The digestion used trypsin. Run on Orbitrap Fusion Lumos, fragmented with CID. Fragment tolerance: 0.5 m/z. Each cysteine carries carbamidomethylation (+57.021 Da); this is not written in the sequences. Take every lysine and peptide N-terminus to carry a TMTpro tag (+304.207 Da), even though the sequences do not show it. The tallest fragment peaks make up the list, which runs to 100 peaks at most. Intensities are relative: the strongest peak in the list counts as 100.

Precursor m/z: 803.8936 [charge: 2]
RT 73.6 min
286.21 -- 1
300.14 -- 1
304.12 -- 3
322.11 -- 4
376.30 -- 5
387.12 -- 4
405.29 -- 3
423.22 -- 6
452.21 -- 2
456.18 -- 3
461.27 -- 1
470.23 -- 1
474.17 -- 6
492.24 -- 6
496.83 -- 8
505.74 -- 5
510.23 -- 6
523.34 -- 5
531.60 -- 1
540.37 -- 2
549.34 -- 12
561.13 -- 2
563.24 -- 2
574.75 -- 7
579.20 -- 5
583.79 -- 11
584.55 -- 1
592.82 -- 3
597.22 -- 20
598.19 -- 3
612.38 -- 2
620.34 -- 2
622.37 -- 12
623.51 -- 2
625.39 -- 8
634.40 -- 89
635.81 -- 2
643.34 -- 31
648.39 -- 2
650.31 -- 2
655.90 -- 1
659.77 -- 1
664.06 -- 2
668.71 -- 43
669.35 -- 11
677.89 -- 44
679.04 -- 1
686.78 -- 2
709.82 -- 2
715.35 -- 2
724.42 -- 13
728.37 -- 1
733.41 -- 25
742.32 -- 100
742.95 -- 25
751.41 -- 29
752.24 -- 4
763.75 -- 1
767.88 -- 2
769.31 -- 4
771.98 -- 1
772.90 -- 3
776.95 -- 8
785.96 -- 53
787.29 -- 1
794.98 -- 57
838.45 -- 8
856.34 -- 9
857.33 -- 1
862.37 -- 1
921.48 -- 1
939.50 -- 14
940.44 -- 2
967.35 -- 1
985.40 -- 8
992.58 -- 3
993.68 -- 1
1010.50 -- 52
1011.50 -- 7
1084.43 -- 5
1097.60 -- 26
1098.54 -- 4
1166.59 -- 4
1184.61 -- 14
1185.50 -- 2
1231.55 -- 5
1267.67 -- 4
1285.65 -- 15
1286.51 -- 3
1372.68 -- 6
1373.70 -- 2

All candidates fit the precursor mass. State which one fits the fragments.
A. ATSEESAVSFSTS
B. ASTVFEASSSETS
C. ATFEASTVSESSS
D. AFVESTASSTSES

D - AFVESTASSTSES.

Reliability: high
Assigned peaks:
| m/z | ion |
|---|---|
| 304.12 | y3-18 |
| 322.11 | y3 |
| 376.30 | b1 |
| 423.22 | y4 |
| 492.24 | y5-18 |
| 510.23 | y5 |
| 523.34 | b2 |
| 579.20 | y6-18 |
| 597.22 | y6 |
| 598.19 | y6 M+1 |
| 622.37 | b3 |
| 623.51 | b3 M+1 |
| 650.31 | y7-18 |
| 733.41 | b4-18 |
| 751.41 | b4 |
| 752.24 | b4 M+1 |
| 769.31 | y8 |
| 794.98 | p-18^2 |
| 838.45 | b5 |
| 856.34 | y9 |
| 857.33 | y9 M+1 |
| 939.50 | b6 |
| 940.44 | b6 M+1 |
| 985.40 | y10 |
| 992.58 | b7-18 |
| 993.68 | b7-18 M+1 |
| 1010.50 | b7 |
| 1011.50 | b7 M+1 |
| 1084.43 | y11 |
| 1097.60 | b8 |
| 1098.54 | b8 M+1 |
| 1166.59 | b9-18 |
| 1184.61 | b9 |
| 1185.50 | b9 M+1 |
| 1231.55 | y12 |
| 1267.67 | b10-18 |
| 1285.65 | b10 |
| 1286.51 | b10 M+1 |
| 1372.68 | b11 |
| 1373.70 | b11 M+1 |